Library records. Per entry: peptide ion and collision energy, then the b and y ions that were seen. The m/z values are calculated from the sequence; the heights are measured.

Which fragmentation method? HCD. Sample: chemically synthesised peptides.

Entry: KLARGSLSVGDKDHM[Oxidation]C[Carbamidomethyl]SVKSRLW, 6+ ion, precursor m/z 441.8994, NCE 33
157.113	17	b(4)+++
176.120	16	b(5)+++
205.097	879	y(1)
242.186	28	b(2)
263.677	19	b(5)++
281.161	15	y(4)++
307.193	390	b(6)++
318.181	86	y(2)
345.208	174	y(5)++
363.735	692	b(7)++
394.742	67	y(6)++
407.251	794	b(8)++
438.259	86	y(7)++
440.550	27	y(10)+++
456.785	35	b(9)++
474.282	127	y(3)
518.274	217	y(8)++
521.590	224	y(12)+++
559.933	121	y(13)+++
561.314	999	y(4)
578.940	820	y(14)+++
591.792	153	y(9)++
611.963	82	y(15)+++
613.378	83	b(6)
640.973	41	y(16)+++
653.324	38	b(18)+++
660.321	179	y(10)++
689.409	653	y(5)
717.834	136	y(11)++
726.462	76	b(7)
781.882	56	y(12)++
788.478	150	y(6)
867.906	48	y(14)++
875.510	109	y(7)
1035.540	95	y(8)

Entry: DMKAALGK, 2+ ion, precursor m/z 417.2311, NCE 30
147.113	461	y(1)
204.134	555	y(2)
247.075	49	b(2)
294.197	203	y(6)++
317.218	248	y(3)
359.718	637	y(7)++
375.170	38	b(3)
388.255	198	y(4)
446.207	96	b(4)
459.293	999	y(5)
517.244	147	b(5)
587.388	795	y(6)
630.328	79	b(6)
687.349	36	b(7)
718.428	94	y(7)

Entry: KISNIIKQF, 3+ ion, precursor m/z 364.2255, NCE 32
166.086	999	y(1)
242.186	328	b(2)
294.145	211	y(2)
329.218	79	b(3)
422.240	336	y(3)
425.245	61	y(7)++
443.261	358	b(4)
535.324	89	y(4)
556.345	175	b(5)
669.429	56	b(6)

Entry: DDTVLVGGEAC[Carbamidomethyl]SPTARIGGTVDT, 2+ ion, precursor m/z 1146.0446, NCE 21
235.092	38	y(2)
332.109	117	b(3)
334.161	29	y(3)
431.177	389	b(4)
492.230	83	y(5)
544.261	825	b(5)
549.251	255	y(6)
643.330	999	b(6)
662.336	146	y(7)
700.351	193	b(7)
757.373	95	b(8)
818.437	222	y(8)
824.883	117	y(17)++
871.923	56	b(17)++
874.418	299	y(18)++
886.415	221	b(9)
889.474	88	y(9)
900.433	33	b(18)++
930.960	449	y(19)++
957.452	258	b(10)
979.468	242	b(20)++
980.494	63	y(20)++
1029.002	281	b(21)++
1031.018	65	y(21)++
1086.516	339	b(22)++
1087.574	464	y(11)
1117.483	210	b(11)
1174.606	341	y(12)
1204.515	137	b(12)
1334.637	165	y(13)
1402.615	31	b(14)
1405.674	142	y(14)
1534.717	25	y(15)
1648.760	147	y(17)

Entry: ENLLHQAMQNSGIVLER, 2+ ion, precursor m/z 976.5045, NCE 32
175.119	379	y(1)
244.093	562	b(2)
304.162	130	y(2)
357.177	715	b(3)
417.246	216	y(3)
470.261	108	b(4)
516.314	181	y(4)
607.320	415	b(5)
609.319	21	y(11)++
629.398	37	y(5)
662.309	23	b(12)++
673.348	22	y(12)++
686.420	115	y(6)
735.378	348	b(6)
741.878	745	y(13)++
773.452	171	y(7)
798.420	124	y(14)++
806.416	220	b(7)
854.962	40	y(15)++
887.495	243	y(8)
911.983	35	y(16)++
937.456	87	b(8)
1015.553	322	y(9)
1065.515	57	b(9)
1146.594	459	y(10)
1179.557	39	b(10)
1217.631	999	y(11)
1323.611	30	b(12)
1345.689	830	y(12)
1436.695	39	b(13)
1482.748	518	y(13)
1535.763	49	b(14)
1595.832	60	y(14)

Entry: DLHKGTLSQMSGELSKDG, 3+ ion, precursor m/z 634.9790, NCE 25
191.066	125	y(2)
229.118	70	b(2)
319.161	159	y(3)
366.177	118	b(3)
383.216	81	b(7)++
396.690	106	y(8)++
406.193	299	y(4)
426.732	76	b(8)++
462.211	133	y(9)++
490.762	467	b(9)++
494.272	61	b(4)
519.277	324	y(5)
526.240	77	y(10)++
551.294	26	b(5)
556.282	529	b(10)++
569.756	70	y(11)++
599.798	367	b(11)++
626.298	144	y(12)++
628.309	183	b(12)++
648.320	166	y(6)
652.341	35	b(6)
692.830	235	b(13)++
705.332	624	y(14)++
705.341	624	y(7)
749.372	195	b(14)++
765.425	169	b(7)
769.380	101	y(15)++
792.373	999	y(8)
792.888	193	b(15)++
837.909	225	y(16)++
852.457	155	b(8)
856.935	116	b(16)++
923.414	441	y(9)
980.516	128	b(9)
1051.472	48	y(10)
1111.556	54	b(10)
1138.505	40	y(11)

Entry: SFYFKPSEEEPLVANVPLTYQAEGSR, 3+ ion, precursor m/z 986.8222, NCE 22
175.119	18	y(1)
262.151	24	y(2)
319.172	105	y(3)
398.171	19	b(3)
448.215	65	y(4)
519.252	111	y(5)
545.239	33	b(4)
561.283	421	y(10)++
647.311	144	y(6)
673.334	51	b(5)
703.357	34	y(13)++
777.380	302	b(13)++
809.433	47	y(15)++
810.374	192	y(7)
812.898	125	b(14)++
869.920	18	b(15)++
911.422	217	y(8)
919.454	168	b(16)++
967.980	39	b(17)++
987.002	999	y(18)++
1024.506	87	y(9)
1024.522	87	b(18)++
1075.046	21	b(19)++
1121.559	740	y(10)
1220.607	20	b(21)++
1220.627	20	y(11)
1405.707	56	y(13)
1553.752	66	b(13)
1837.901	39	b(16)

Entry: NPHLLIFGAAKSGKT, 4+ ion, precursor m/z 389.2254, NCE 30
120.066	411	y(1)
248.160	55	y(2)
260.658	34	y(5)++
288.169	20	b(5)++
289.496	144	y(9)+++
296.177	150	y(6)++
305.182	54	y(3)
331.695	238	y(7)++
349.162	227	b(3)
360.206	976	y(8)++
392.214	319	y(4)
433.740	999	y(9)++
448.266	76	y(13)+++
462.246	309	b(4)
480.617	62	y(14)+++
490.282	151	y(10)++
520.309	253	y(5)
546.824	32	y(11)++
575.330	348	b(5)
591.346	353	y(6)
603.366	22	y(12)++
662.383	212	y(7)
688.414	66	b(6)
719.405	658	y(8)
720.422	214	y(14)++
866.473	190	y(9)
979.557	35	y(10)
1092.641	21	y(11)

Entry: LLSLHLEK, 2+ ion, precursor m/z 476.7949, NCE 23
147.113	36	y(1)
227.175	308	b(2)
276.155	23	y(2)
314.207	43	b(3)
363.711	112	y(6)++
389.239	28	y(3)
420.253	122	y(7)++
526.298	71	y(4)
564.350	19	b(5)
639.382	61	y(5)
677.434	20	b(6)
726.414	999	y(6)
806.477	55	b(7)
839.499	151	y(7)

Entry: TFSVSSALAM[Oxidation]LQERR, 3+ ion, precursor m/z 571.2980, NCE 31
166.114	9	y(2)++
249.123	178	b(2)
331.220	38	y(2)
336.155	44	b(3)
351.206	4	y(5)++
435.224	5	b(4)
460.243	7	y(7)++
516.785	17	y(8)++
552.303	24	y(9)++
595.819	74	y(10)++
639.335	343	y(11)++
688.869	174	y(12)++
732.385	999	y(13)++
805.920	45	y(14)++